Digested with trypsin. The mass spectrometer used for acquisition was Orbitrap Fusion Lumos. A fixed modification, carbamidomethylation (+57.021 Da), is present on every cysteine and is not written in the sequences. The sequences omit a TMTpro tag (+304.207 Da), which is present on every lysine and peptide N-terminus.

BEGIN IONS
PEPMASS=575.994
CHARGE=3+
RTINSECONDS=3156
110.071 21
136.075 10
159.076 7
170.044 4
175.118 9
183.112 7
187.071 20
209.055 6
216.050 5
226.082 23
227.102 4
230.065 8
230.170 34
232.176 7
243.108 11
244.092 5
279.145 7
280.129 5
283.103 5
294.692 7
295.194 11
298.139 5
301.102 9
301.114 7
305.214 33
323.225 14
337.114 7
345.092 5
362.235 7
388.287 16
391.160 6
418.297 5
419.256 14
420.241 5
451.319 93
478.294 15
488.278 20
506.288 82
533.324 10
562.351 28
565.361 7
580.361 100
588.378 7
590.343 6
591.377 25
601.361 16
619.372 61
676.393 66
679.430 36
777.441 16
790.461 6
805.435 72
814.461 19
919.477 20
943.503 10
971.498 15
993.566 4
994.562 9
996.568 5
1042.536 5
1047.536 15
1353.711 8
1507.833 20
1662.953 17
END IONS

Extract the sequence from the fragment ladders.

The precursor's neutral mass is 1724.960 Da, given m/z 575.994 and charge 3+.

In the y series, reading runs from the C-terminus and begins at water plus a proton (19.018):
y1 451.319: +432.301 = K(+304.21)
y2 580.361: +129.042 = E
y3 679.430: +99.069 = V
From the last y ion up to MH+: 1046.54 = residues not identified by this step

Here is the b series, read from the N-terminus and starting from a proton (1.007):
b1 362.235: +361.228 = G with the terminal +304.21
b2 419.256: +57.021 = G
b3 506.288: +87.032 = S
b4 619.372: +113.084 = L/I
b5 676.393: +57.021 = G
b6 805.435: +129.042 = E
b7 919.477: +114.042 = N
b8 1047.536: +128.059 = Q
Going from the last b ion to the whole peptide (MH+ minus water): 660.42 = residues not identified by this step

Record: peptide GGSLGENQVEK, matched; mass 1724.955 Da, calculated. The ladders do not distinguish L from I.

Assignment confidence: secure
Matched peaks:
y1	451.319
y2	580.361
y3	679.430
b1	362.235
b2	419.256
b3	506.288
b4	619.372
b5	676.393
b6	805.435
b7	919.477
b8	1047.536
y2-H2O	562.351
y4-NH3	790.461
b3-H2O	488.278
b4-H2O	601.361
a3	478.294
a4	591.377
a6	777.441
internal GE-CO	159.076
internal GE	187.071
internal EN-H2O	226.082
internal NQ	243.108
internal EN	244.092
internal GEN-H2O	283.103
internal GEN	301.114
tag ion	305.214